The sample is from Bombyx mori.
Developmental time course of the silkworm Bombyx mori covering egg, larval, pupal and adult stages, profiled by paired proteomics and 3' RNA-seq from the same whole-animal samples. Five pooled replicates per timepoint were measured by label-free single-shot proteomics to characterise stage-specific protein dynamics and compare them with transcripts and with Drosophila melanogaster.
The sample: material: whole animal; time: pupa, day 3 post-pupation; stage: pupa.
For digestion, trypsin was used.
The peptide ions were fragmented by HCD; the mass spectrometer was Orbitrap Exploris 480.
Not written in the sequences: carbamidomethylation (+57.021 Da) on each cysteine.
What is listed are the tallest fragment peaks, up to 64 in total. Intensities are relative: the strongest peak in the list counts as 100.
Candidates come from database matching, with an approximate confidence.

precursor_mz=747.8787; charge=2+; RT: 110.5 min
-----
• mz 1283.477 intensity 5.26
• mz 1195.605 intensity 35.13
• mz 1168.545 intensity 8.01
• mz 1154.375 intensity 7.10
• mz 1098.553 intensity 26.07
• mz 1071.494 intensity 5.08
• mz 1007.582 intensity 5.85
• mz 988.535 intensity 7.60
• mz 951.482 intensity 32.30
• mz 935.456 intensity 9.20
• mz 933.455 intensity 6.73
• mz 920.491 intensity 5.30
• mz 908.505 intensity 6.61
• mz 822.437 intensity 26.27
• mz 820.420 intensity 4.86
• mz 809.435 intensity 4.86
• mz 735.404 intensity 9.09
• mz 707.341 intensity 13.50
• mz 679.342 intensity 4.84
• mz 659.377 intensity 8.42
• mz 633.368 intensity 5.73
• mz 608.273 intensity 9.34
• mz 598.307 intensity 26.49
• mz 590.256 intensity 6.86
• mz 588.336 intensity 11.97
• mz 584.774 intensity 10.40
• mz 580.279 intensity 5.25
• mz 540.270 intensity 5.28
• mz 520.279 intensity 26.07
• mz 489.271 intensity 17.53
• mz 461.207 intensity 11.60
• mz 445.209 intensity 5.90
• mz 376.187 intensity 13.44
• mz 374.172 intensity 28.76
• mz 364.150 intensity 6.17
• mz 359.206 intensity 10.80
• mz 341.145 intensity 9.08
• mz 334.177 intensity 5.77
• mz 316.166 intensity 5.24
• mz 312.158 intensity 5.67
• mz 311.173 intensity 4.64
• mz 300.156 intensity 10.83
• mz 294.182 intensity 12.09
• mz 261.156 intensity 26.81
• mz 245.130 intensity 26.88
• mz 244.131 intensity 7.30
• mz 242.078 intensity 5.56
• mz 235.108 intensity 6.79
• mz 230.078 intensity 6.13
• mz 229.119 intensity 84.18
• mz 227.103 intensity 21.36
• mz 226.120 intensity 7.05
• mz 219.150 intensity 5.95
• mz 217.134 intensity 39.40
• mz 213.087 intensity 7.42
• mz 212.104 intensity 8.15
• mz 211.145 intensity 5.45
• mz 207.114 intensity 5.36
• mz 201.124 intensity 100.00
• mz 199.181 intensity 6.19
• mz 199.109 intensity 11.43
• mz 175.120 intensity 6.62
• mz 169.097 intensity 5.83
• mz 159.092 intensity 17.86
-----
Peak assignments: 201.124 is a2; 229.119 is b2; 217.134 is internal PF-28; 1195.605 is y10; 951.482 is y8; 374.172 is internal PFE; 245.130 is internal PF; 261.156 is y2; 598.307 is y10^2+; 822.437 is y7; 1098.553 is y9; 489.271 is y4; 707.341 is internal PFESFV; 376.187 is y3; 588.336 is y5; 461.207 is internal PFES; 300.156 is b3; 359.206 is y6-18^2+; 608.273 is internal PFESF; 735.404 is y6; 244.131 is y2-17; 235.108 is internal SF; 364.150 is internal FES; 230.078 is internal DN; 445.209 is internal APFE; 169.097 is internal AP; 334.177 is internal SFV; 207.114 is internal SF-28; 316.166 is internal APF
Possible identities:
1. DLAPFESFVLDNK (confidence 0.99)
PTMs: none
Monoisotopic mass: 1493.7402 Da
Bonds covered: 10 of 12
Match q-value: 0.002
Species: Bombyx mori
Order not fixed by the main ion series: D1-L2, N12-K13